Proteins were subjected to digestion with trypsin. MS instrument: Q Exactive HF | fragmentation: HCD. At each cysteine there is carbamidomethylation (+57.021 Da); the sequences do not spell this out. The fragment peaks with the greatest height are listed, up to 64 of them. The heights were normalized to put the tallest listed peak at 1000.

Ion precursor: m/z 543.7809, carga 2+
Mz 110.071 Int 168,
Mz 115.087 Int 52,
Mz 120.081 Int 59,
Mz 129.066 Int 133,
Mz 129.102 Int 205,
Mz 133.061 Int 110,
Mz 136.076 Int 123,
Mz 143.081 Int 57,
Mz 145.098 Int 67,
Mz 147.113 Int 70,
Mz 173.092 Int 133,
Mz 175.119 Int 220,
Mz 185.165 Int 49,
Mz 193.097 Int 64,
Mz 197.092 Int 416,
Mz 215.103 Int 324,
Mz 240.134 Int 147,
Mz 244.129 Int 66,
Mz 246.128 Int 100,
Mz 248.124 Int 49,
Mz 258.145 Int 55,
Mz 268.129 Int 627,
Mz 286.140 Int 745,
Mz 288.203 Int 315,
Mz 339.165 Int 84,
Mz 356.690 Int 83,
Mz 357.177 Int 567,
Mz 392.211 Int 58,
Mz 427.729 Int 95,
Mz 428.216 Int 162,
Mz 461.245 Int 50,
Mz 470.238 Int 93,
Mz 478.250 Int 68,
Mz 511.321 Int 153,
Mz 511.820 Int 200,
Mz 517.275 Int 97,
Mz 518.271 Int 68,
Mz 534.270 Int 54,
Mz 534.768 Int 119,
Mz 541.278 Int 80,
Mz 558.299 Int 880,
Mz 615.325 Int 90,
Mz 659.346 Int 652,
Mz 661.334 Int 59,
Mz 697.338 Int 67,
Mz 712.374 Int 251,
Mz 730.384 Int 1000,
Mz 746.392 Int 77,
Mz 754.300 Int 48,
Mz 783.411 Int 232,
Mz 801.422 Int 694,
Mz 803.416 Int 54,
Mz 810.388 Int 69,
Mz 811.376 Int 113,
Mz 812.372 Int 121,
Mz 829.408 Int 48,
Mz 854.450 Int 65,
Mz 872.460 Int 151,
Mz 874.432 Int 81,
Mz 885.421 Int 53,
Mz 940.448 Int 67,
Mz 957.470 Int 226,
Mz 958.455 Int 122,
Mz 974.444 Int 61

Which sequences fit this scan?
[Acetyl]-ATAAATPTGQR
Match confidence: confident

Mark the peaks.
115.087 -> AA-CO internal, 143.081 -> AA internal, 145.098 -> TA-CO internal, 173.092 -> TA internal, 175.119 -> y1, 197.092 -> b2-H2O, 215.103 -> b2, 244.129 -> TAA internal, 258.145 -> a3, 268.129 -> b3-H2O, 286.140 -> b3, 339.165 -> b4-H2O, 356.690 -> y7-H2O²⁺, 357.177 -> b4, 392.211 -> y8-H2O²⁺, 427.729 -> y9-H2O²⁺, 428.216 -> b5, 461.245 -> y4, 478.250 -> y10-H2O²⁺, 541.278 -> y5-NH3, 558.299 -> y5, 659.346 -> y6, 712.374 -> y7-H2O, 730.384 -> y7, 783.411 -> y8-H2O, 801.422 -> y8, 854.450 -> y9-H2O, 872.460 -> y9

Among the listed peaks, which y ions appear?
y1, y4, y5, y6, y7, y8 and y9.

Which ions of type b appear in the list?
b2, b3, b4 and b5.

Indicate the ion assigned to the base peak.
That peak, m/z 730.384, is y7: the last 7 residues (ATPTGQR), charge 1+.